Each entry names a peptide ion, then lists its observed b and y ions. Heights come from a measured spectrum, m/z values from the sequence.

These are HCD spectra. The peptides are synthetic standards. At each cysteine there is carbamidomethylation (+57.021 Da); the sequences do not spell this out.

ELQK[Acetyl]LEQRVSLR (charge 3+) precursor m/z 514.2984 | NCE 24
BEGIN PEAKS
175.119 | 1 = y1
243.134 | 5 = b2
315.706 | 4 = y5++
375.235 | 2 = y3
379.735 | 14 = y6++
444.257 | 58 = y7++
500.799 | 80 = y8++
585.851 | 100 = y9++
649.881 | 71 = y10++
706.423 | 2 = y11++
END PEAKS

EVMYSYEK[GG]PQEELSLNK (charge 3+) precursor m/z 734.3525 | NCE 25
BEGIN PEAKS
147.113 | 5 = y1
229.118 | 36 = b2
261.156 | 18 = y2
360.159 | 15 = b3
374.240 | 6 = y3
461.272 | 15 = y4
529.280 | 50 = y9++
574.356 | 9 = y5
650.349 | 30 = y10++
703.398 | 12 = y6
714.870 | 13 = y11++
796.402 | 36 = y12++
832.441 | 20 = y7
839.918 | 65 = y13++
921.449 | 49 = y14++
960.500 | 6 = y8
986.970 | 45 = y15++
1057.552 | 100 = y9
1144.498 | 3 = b8
1299.690 | 7 = y10
END PEAKS

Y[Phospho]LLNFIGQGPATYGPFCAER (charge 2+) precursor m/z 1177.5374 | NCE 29
BEGIN PEAKS
175.119 | 4 = y1
304.162 | 3 = y2
357.121 | 25 = b2
375.199 | 20 = y3
470.205 | 9 = b3
535.229 | 3 = y4
584.248 | 8 = b4
731.316 | 45 = b5
755.841 | 4 = y14++
779.350 | 16 = y6
836.372 | 49 = y7
844.400 | 16 = b6
901.422 | 4 = b7
999.435 | 34 = y8
1029.480 | 4 = b8
1086.502 | 4 = b9
1100.483 | 25 = y9
1268.573 | 46 = y11
1325.594 | 68 = y12
1453.653 | 13 = y13
1510.674 | 100 = y14
1623.758 | 27 = y15
1770.827 | 12 = y16
END PEAKS

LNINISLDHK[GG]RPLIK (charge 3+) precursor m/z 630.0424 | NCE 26
BEGIN PEAKS
147.113 | 7 = y1
228.134 | 49 = b2
341.218 | 5 = b3
455.261 | 4 = b4
470.334 | 2 = y4
503.319 | 7 = y7++
560.833 | 3 = y8++
568.345 | 3 = b5
617.375 | 5 = y9++
660.891 | 40 = y10++
717.433 | 30 = y11++
758.423 | 5 = b12++
774.454 | 85 = y12++
814.965 | 3 = b13++
830.996 | 100 = y13++
888.018 | 46 = y14++
1005.632 | 4 = y7
END PEAKS

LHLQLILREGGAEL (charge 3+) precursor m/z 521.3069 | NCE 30
BEGIN PEAKS
132.102 | 93 = y1
251.150 | 100 = b2
303.192 | 2 = b5++
364.234 | 44 = b3
492.293 | 23 = b4
494.327 | 7 = b8++
558.848 | 5 = b9++
587.359 | 12 = b10++
599.843 | 2 = y11++
605.377 | 28 = b5
615.870 | 69 = b11++
651.388 | 91 = b12++
715.909 | 69 = b13++
718.461 | 11 = b6
731.368 | 3 = y7
831.545 | 4 = b7
844.452 | 11 = y8
957.536 | 3 = y9
END PEAKS

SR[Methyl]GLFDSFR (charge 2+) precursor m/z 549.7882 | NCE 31
BEGIN PEAKS
175.119 | 34 = y1
258.156 | 5 = b2
322.187 | 2 = y2
409.219 | 100 = y3
428.262 | 2 = b4
524.246 | 5 = y4
575.330 | 5 = b5
671.315 | 13 = y5
690.357 | 100 = b6
777.389 | 20 = b7
784.399 | 7 = y6
841.420 | 47 = y7
924.457 | 17 = b8
END PEAKS

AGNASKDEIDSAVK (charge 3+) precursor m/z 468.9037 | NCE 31
BEGIN PEAKS
129.066 | 36 = b2
147.113 | 27 = y1
246.181 | 20 = y2
316.684 | 2 = y6++
317.218 | 10 = y3
404.250 | 40 = y4
502.767 | 4 = y9++
519.277 | 100 = y5
529.273 | 4 = b6
546.283 | 7 = y10++
581.801 | 7 = y11++
632.361 | 42 = y6
638.823 | 17 = y12++
644.300 | 8 = b7
667.333 | 13 = y13++
761.404 | 22 = y7
773.342 | 29 = b8
876.431 | 45 = y8
886.427 | 2 = b9
END PEAKS

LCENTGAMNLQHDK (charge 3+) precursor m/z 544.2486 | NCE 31
BEGIN PEAKS
147.113 | 22 = y1
262.140 | 41 = y2
274.122 | 68 = b2
377.696 | 5 = y6++
399.199 | 73 = y3
403.165 | 5 = b3
443.216 | 20 = y7++
478.735 | 5 = y8++
507.245 | 19 = y9++
527.257 | 36 = y4
557.769 | 37 = y10++
614.791 | 29 = y11++
640.341 | 43 = y5
675.277 | 6 = b6
679.312 | 64 = y12++
746.314 | 13 = b7
754.384 | 80 = y6
759.327 | 100 = y13++
885.425 | 69 = y7
956.462 | 23 = y8
1013.483 | 63 = y9
1114.531 | 32 = y10
1228.574 | 12 = y11
END PEAKS